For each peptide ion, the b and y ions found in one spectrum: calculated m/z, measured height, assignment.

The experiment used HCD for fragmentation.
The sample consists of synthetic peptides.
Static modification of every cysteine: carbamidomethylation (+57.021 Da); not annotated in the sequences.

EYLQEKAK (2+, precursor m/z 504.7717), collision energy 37
- 147.113 -- 743 y1
- 218.150 -- 567 y2
- 293.113 -- 540 b2
- 346.245 -- 639 y3
- 358.719 -- 128 y6++
- 475.287 -- 699 y4
- 603.346 -- 955 y5
- 716.430 -- 999 y6

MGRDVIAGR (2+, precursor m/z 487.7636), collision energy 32
- 175.119 -- 839 y1
- 189.069 -- 129 b2
- 232.140 -- 177 y2
- 280.136 -- 42 b5++
- 303.178 -- 488 y3
- 345.170 -- 289 b3
- 393.733 -- 135 y7++
- 416.262 -- 550 y4
- 422.243 -- 177 y8++
- 460.197 -- 628 b4
- 515.330 -- 927 y5
- 559.266 -- 323 b5
- 630.357 -- 999 y6
- 672.350 -- 705 b6
- 743.387 -- 567 b7
- 800.408 -- 612 b8

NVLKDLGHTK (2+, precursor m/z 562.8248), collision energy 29
- 147.113 -- 96 y1
- 214.119 -- 879 b2
- 248.160 -- 306 y2
- 327.203 -- 232 b3
- 385.219 -- 64 y3
- 399.727 -- 33 y7++
- 439.248 -- 164 b8++
- 442.241 -- 111 y4
- 456.269 -- 601 y8++
- 489.772 -- 211 b9++
- 505.803 -- 161 y9++
- 555.325 -- 299 y5
- 570.325 -- 192 b5
- 670.352 -- 555 y6
- 683.409 -- 21 b6
- 740.430 -- 31 b7
- 798.447 -- 710 y7
- 877.489 -- 191 b8
- 911.531 -- 999 y8
- 978.537 -- 63 b9

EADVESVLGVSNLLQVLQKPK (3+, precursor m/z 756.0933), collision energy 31
- 201.087 -- 142 b2
- 244.166 -- 288 y2
- 316.114 -- 352 b3
- 372.261 -- 95 y3
- 415.182 -- 114 b4
- 613.403 -- 140 y5
- 634.390 -- 146 y11++
- 712.435 -- 634 y13++
- 768.977 -- 683 y14++
- 818.511 -- 458 y15++
- 862.027 -- 887 y16++
- 926.549 -- 999 y17++
- 953.614 -- 168 y8
- 1033.596 -- 340 y19++
- 1267.773 -- 229 y11
- 1423.863 -- 139 y13

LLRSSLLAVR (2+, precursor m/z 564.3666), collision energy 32
- 175.119 -- 999 y1
- 227.175 -- 110 b2
- 274.187 -- 31 y2
- 345.224 -- 67 y3
- 383.277 -- 120 b3
- 392.258 -- 37 b7++
- 427.777 -- 32 b8++
- 451.283 -- 100 y8++
- 458.309 -- 42 y4
- 470.309 -- 35 b4
- 507.825 -- 39 y9++
- 571.393 -- 72 y5
- 658.425 -- 131 y6
- 670.425 -- 127 b6
- 745.457 -- 450 y7
- 783.509 -- 155 b7
- 854.546 -- 377 b8
- 953.614 -- 408 b9

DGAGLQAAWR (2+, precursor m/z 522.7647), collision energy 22
- 173.056 -- 215 b2
- 175.119 -- 107 y1
- 244.093 -- 291 b3
- 301.114 -- 247 b4
- 316.169 -- 47 y5++
- 361.198 -- 205 y2
- 372.711 -- 32 y6++
- 401.222 -- 76 y7++
- 414.198 -- 366 b5
- 432.235 -- 234 y3
- 436.741 -- 206 y8++
- 465.251 -- 61 y9++
- 503.272 -- 492 y4
- 542.257 -- 129 b6
- 613.294 -- 97 b7
- 631.331 -- 999 y5
- 684.331 -- 79 b8
- 744.415 -- 181 y6
- 801.437 -- 695 y7
- 870.410 -- 41 b9
- 872.474 -- 31 y8

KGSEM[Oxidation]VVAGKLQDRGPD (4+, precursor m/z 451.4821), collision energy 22
- 134.045 -- 50 y1
- 186.124 -- 20 b2
- 231.098 -- 17 y2
- 275.121 -- 131 b5++
- 324.655 -- 34 b6++
- 352.853 -- 12 y10+++
- 374.189 -- 45 b7++
- 385.875 -- 47 y11+++
- 402.198 -- 54 b4
- 418.898 -- 15 y12+++
- 438.218 -- 9 b9++
- 444.220 -- 14 y4
- 464.746 -- 20 y8++
- 493.257 -- 148 y9++
- 528.775 -- 999 y10++
- 549.234 -- 229 b5
- 557.294 -- 8 b16+++
- 559.247 -- 11 y5
- 578.309 -- 432 y11++
- 627.844 -- 90 y12++
- 648.302 -- 263 b6
- 687.306 -- 26 y6
- 747.371 -- 16 b7
- 800.390 -- 42 y7

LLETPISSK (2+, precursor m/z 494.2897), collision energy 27
- 147.113 -- 6 y1
- 227.175 -- 370 b2
- 234.145 -- 15 y2
- 266.160 -- 20 y5++
- 316.684 -- 4 y6++
- 321.177 -- 77 y3
- 356.218 -- 51 b3
- 381.206 -- 5 y7++
- 434.261 -- 10 y4
- 437.748 -- 29 y8++
- 457.266 -- 20 b4
- 531.314 -- 251 y5
- 554.318 -- 2 b5
- 632.361 -- 256 y6
- 667.403 -- 3 b6
- 754.435 -- 2 b7
- 761.404 -- 999 y7
- 874.488 -- 200 y8

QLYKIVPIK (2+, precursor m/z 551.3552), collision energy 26
- 147.113 -- 660 y1
- 242.150 -- 348 b2
- 260.197 -- 85 y2
- 349.252 -- 28 y6++
- 357.250 -- 979 y3
- 405.213 -- 102 b3
- 421.760 -- 104 b7++
- 430.784 -- 152 y7++
- 456.318 -- 271 y4
- 478.302 -- 31 b8++
- 487.326 -- 90 y8++
- 569.402 -- 251 y5
- 646.392 -- 97 b5
- 697.497 -- 341 y6
- 745.461 -- 262 b6
- 842.513 -- 39 b7
- 860.560 -- 999 y7
- 955.598 -- 251 b8
- 973.644 -- 89 y8